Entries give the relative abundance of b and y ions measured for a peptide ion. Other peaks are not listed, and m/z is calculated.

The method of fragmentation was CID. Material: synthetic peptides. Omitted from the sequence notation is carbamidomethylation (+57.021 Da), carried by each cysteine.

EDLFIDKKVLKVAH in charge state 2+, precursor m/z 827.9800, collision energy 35
705.9452, 1.000 [y12^2]
750.4453, 0.573 [b13^2]
922.6196, 0.359 [y8]
1499.8832, 0.259 [b13]
1037.6466, 0.205 [y9]
1428.8461, 0.183 [b12]
794.5247, 0.149 [y7]
666.4297, 0.130 [y6]
1201.6827, 0.124 [b10]
733.3403, 0.105 [b6]
649.4032, 0.105 [y11^2]
567.3613, 0.103 [y5]
1150.7307, 0.098 [y10]
1410.8832, 0.093 [y12]
714.9267, 0.078 [b12^2]
1329.7777, 0.078 [b11]
1088.5986, 0.077 [b9]
454.2773, 0.073 [y4]
505.2293, 0.066 [b4]
763.4587, 0.066 [y13^2]
358.1609, 0.060 [b3]
989.5302, 0.057 [b8]
665.3925, 0.047 [b11^2]
326.1823, 0.047 [y3]
618.3134, 0.041 [b5]
575.8690, 0.036 [y10^2]
461.8135, 0.034 [y8^2]
601.3450, 0.030 [b10^2]
861.4352, 0.023 [b7]
1297.7991, 0.019 [y11]
245.0768, 0.014 [b2]
519.3269, 0.012 [y9^2]
495.2687, 0.010 [b8^2]
431.2213, 0.005 [b7^2]

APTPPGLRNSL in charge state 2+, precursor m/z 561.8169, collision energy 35
427.2481, 1.000 [y8^2]
853.4890, 0.349 [y8]
756.4363, 0.312 [y7]
477.7720, 0.236 [y9^2]
496.2696, 0.115 [b10^2]
659.3835, 0.097 [y6]
954.5367, 0.091 [y9]
270.1448, 0.071 [b3]
526.2984, 0.062 [y10^2]
489.2780, 0.022 [y4]
602.3621, 0.013 [y5]
169.0972, 0.012 [b2]
634.3559, 0.010 [b7]
521.2719, 0.007 [b6]
452.7536, 0.007 [b9^2]
367.1976, 0.007 [b4]
790.4570, 0.006 [b8]
464.2504, 0.005 [b5]
333.1768, 0.005 [y3]
904.4999, 0.005 [b9]
991.5320, 0.004 [b10]
219.1339, 0.004 [y2]
395.7321, 0.003 [b8^2]
1051.5895, 0.001 [y10]
330.1954, 0.001 [y6^2]
301.6847, 0.001 [y5^2]

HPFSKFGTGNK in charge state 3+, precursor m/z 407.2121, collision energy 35
541.7851, 1.000 [y10^2]
401.2057, 0.969 [b7^2]
493.2587, 0.139 [y9^2]
476.2463, 0.094 [y5]
235.1133, 0.084 [b4^2]
235.1190, 0.084 [b2]
312.1610, 0.061 [y6^2]
623.3148, 0.054 [y6]
537.2618, 0.046 [b10^2]
372.6950, 0.034 [b6^2]
597.3143, 0.026 [b5]
469.2194, 0.022 [b4]
419.2249, 0.022 [y4]
419.7245, 0.022 [y8^2]
838.4418, 0.020 [y8]
318.1772, 0.011 [y3]
147.1128, 0.009 [y1]
382.1874, 0.006 [b3]
299.1608, 0.005 [b5^2]
376.2085, 0.005 [y7^2]
480.2403, 0.004 [b9^2]
751.4097, 0.003 [y7]
985.5101, 0.002 [y9]
261.1557, 0.001 [y2]
238.6268, 0.001 [y5^2]
131.0815, 0.001 [y2^2]
210.1161, 0.001 [y4^2]
744.3828, 0.001 [b6]
902.4519, 0.001 [b8]
801.4042, 0.001 [b7]

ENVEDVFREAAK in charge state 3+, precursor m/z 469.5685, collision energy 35
532.7722, 1.000 [y9^2]
582.3064, 0.559 [y10^2]
410.7374, 0.366 [y7^2]
361.2032, 0.245 [y6^2]
686.2991, 0.077 [b6]
287.6690, 0.066 [y5^2]
418.2296, 0.048 [y4]
289.1870, 0.039 [y3]
721.3992, 0.035 [y6]
639.3279, 0.024 [y11^2]
595.2778, 0.021 [b10^2]
147.1128, 0.020 [y1]
218.1499, 0.018 [y2]
574.3307, 0.016 [y5]
630.7964, 0.012 [b11^2]
559.7593, 0.011 [b9^2]
244.0928, 0.010 [b2]
468.2509, 0.006 [y8^2]
343.1612, 0.004 [b3]
495.2380, 0.002 [b8^2]
820.4676, 0.001 [y7]
989.4687, 0.001 [b8]

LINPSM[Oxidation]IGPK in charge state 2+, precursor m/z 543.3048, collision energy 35
430.2207, 1.000 [y8^2]
859.4342, 0.975 [y8]
745.3913, 0.838 [y7]
341.2183, 0.327 [b3]
227.1754, 0.301 [b2]
373.1993, 0.070 [y7^2]
486.7628, 0.069 [y9^2]
525.3031, 0.058 [b5]
414.2711, 0.039 [y4]
648.3385, 0.034 [y6]
301.1870, 0.032 [y3]
842.4440, 0.016 [b8]
785.4226, 0.015 [b7]
244.1656, 0.015 [y2]
561.3065, 0.014 [y5]
672.3385, 0.010 [b6]
939.4968, 0.007 [b9]
324.6729, 0.006 [y6^2]
438.2711, 0.005 [b4]
972.5182, 0.005 [y9]
281.1569, 0.001 [y5^2]